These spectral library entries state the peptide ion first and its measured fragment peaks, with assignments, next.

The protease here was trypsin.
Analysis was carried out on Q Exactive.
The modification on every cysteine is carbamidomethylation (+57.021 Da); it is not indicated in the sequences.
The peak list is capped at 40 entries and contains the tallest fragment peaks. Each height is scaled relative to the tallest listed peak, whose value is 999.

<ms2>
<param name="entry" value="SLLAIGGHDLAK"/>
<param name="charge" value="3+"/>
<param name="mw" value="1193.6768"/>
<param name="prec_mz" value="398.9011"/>
<mz>110.0719 120.0814 128.1077 130.0869 136.0760 147.1134 157.1339 173.1292 185.1290 199.1809 201.1245 218.1505 224.1151 234.1000 252.1094 253.0933 257.1979 310.1152 331.2346 337.1985 366.1802 367.1375 446.2625 452.2278 462.2131 480.2213 523.2644 533.2468 551.2589 565.3098 583.3185 593.3002 636.3456 640.3462 664.3422 679.3513 697.3644 735.3798 810.4468 881.4822</mz>
<intensity>119 33 60 66 17 79 359 999 130 29 149 45 22 22 56 60 102 56 35 24 17 243 63 49 25 204 31 30 175 19 57 39 17 34 51 32 431 18 105 32</intensity>
<annotation>"immonium H" "" "" "y1-NH3" "" "y1" "int. LA-CO" "a2" "int. LA" "" "b2" "y2" "" "" "int. GGH" "int. HD" "" "int. GHD" "y3" "" "int. HDL" "int. GGHD" "y4" "" "" "" "" "" "" "y5-H2O" "y5" "" "" "y6" "" "y7-H2O" "y7" "" "y8" "y9"</annotation>
</ms2>
Probability: 99%

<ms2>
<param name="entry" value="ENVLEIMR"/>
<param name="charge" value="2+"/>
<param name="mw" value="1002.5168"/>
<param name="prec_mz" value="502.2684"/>
<mz>102.0554 117.4458 129.1028 167.0558 175.1201 181.0611 185.1653 197.1289 199.0722 215.1400 226.0823 243.1332 244.0933 278.5612 280.1292 289.1328 297.1568 306.1602 357.5731 419.2418 443.3495 530.2726 548.2883 661.3745 742.7777 760.4343 885.5367</mz>
<intensity>148 81 124 90 538 106 76 77 73 161 344 322 305 73 292 175 151 168 81 425 295 118 999 763 110 120 116</intensity>
<annotation>"a1" "" "" "" "y1" "" "" "" "" "int. LE-CO" "b2-H2O" "int. LE" "b2" "" "" "y2-NH3" "" "y2" "" "y3" "" "y4-H2O" "y4" "y5" "" "y6" ""</annotation>
</ms2>
Probability: 99%

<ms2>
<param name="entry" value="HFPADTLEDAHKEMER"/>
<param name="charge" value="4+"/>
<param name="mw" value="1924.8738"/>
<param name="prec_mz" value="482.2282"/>
<mz>102.0550 110.0717 112.0892 120.0810 129.1027 130.0866 136.0757 143.1181 147.1129 169.1339 171.1133 175.1194 179.0481 185.0925 187.1442 199.0714 209.1030 218.1501 243.1338 249.0896 257.1396 285.1351 366.2252 407.1653 435.2035 450.7197 453.2238 563.7550 564.2469 568.2505 573.3590 669.2996 686.4440 692.3412 829.3949 898.5269 900.4315 1015.4553 1144.5017 1257.5945</mz>
<intensity>47 999 54 260 300 163 125 145 230 49 64 203 145 93 102 51 71 109 95 111 310 663 53 61 90 86 97 76 358 104 103 47 56 432 296 69 54 93 223 68</intensity>
<annotation>"immonium E" "immonium H" "" "immonium F" "" "" "" "" "" "" "" "y1" "" "" "" "" "y3-H2O^2" "" "int. LE" "" "a2" "b2" "" "" "y3" "y7^2" "b4" "y9-H2O^2" "y4" "b5" "" "b6" "" "y5" "y6" "" "y7" "y8" "y9" "y10"</annotation>
</ms2>
Probability: 99%

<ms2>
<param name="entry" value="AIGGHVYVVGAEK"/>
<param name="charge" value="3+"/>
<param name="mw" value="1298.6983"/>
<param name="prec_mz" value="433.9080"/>
<mz>102.0556 110.0719 120.0813 129.1029 130.0869 136.0760 147.1130 157.0610 157.0981 157.1339 171.0766 175.1197 181.0613 187.1448 195.0883 199.0719 209.1400 216.0985 224.1162 226.0823 234.0992 235.1445 237.1355 252.1098 258.1454 263.1393 276.1554 323.1833 347.1931 351.1779 404.2155 476.2667 503.2852 514.2422 539.2837 613.3215 765.4150 864.4788 870.4551 957.5005</mz>
<intensity>287 999 82 363 238 179 285 91 101 798 87 153 75 285 107 122 92 182 82 81 199 91 75 728 205 132 80 92 79 176 255 327 225 128 121 508 214 118 83 229</intensity>
<annotation>"immonium E" "immonium H" "" "y1-H2O" "y1-NH3" "immonium Y" "y1" "" "int. VG" "a2" "" "" "" "" "int. GH" "" "int. HV-CO" "" "" "" "" "int. VY-CO" "int. HV" "int. GGH" "y2-H2O" "int. VY" "y2" "" "y3" "int. GGHV" "y4" "" "y5" "" "" "" "y7" "y8" "" ""</annotation>
</ms2>
Probability: 99%